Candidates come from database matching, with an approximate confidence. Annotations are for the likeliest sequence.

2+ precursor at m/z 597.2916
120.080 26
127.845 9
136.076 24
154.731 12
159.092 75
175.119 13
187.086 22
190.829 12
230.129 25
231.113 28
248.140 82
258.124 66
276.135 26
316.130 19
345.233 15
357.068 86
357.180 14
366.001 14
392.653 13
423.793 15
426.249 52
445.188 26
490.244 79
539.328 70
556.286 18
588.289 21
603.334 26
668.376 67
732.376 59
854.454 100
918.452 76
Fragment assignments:
* 175.119 = y1
* 490.244 = y4
* 603.334 = y5
* 732.376 = y6
* 918.452 = y7
* 276.135 = b2
* 426.249 = y4-CH4SO
* 539.328 = y5-CH4SO
* 668.376 = y6-CH4SO
* 854.454 = y7-CH4SO
* 258.124 = b2-H2O
* 445.188 = b3-NH3
* 248.140 = a2
* 588.289 = p-H2O^2
* 316.130 = WE internal
* 120.080 = Imm-F
* 159.092 = Imm-W
Candidate: QFWELPM(ox)AR [confident, 99%]
Modifications: oxidation on M7 | Theoretical neutral mass: 1192.5699 Da | Bonds covered: 5 of 8 | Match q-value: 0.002 | Observed mass: 1192.569 Da | Order not shown by the fragments: Q1-F2, P6-A8

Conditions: The study's record names Spodoptera frugiperda and Trichoplusia ni. Enzymatic digestion was performed using trypsin. Fragment peaks have been charge-reduced to 1+ wherever their charge could be determined.